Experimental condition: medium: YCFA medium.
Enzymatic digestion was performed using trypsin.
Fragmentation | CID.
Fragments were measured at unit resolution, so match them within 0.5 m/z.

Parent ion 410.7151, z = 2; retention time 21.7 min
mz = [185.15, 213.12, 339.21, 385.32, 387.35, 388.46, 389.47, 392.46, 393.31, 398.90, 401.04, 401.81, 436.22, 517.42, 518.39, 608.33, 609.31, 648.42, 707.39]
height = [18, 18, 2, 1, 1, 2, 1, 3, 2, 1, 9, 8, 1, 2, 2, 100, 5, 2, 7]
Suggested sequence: IVGDTMGK 90%
Mods: none
Molecular formula: C34H61N9O12S
Calculated monoisotopic mass: 819.4160 Da
Bonds covered: 2 of 7
Observed mass: 819.416 Da
Peaks accounted for: {"y6": 608.33, "a2": 185.15, "b2": 213.12, "y7": 707.39, "y6 isotope": 609.31}